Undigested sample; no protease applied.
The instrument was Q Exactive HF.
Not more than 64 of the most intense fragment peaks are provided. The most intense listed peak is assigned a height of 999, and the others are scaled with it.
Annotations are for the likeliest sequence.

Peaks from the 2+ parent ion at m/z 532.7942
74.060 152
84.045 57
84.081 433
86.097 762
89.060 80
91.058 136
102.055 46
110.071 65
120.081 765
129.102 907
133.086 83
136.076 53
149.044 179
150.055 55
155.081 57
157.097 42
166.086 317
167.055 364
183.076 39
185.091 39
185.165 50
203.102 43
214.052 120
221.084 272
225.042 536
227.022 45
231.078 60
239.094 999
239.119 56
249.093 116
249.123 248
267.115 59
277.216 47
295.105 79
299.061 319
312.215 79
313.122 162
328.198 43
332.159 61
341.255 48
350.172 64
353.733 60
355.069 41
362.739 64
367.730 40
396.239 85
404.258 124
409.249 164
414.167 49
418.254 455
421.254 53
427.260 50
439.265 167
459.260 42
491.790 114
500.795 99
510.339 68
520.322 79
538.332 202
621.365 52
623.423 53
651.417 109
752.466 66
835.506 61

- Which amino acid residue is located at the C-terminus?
  Phenylalanine, i.e. F.

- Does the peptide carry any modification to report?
  Yes; cyclisation to pyroglutamate on the N-terminus and oxidation on M8.

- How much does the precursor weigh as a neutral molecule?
  The value is 1063.574 Da, the product of (m/z − 1.00728) and 2.

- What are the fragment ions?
  74.060 imm(T), 84.045 a1, 84.081 imm(K-NH3), 86.097 imm(L/I), 120.081 imm(F), 155.081 a2, 166.086 y1, 183.076 b2, 249.123 y2-CH4SO, 313.122 y2, 341.255 internal KVI, 350.172 y3-CH4SO, 367.730 b7-H2O++, 414.167 y3, 421.254 b4-H2O, 439.265 b4, 500.795 precursor-CH4SO++, 510.339 a5, 520.322 b5-H2O, 538.332 b5, 623.423 a6, 651.417 b6, 752.466 b7, 835.506 b8-CH4SO

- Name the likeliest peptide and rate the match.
  * (pyro)-QAKKVITM(ox)F (0.99)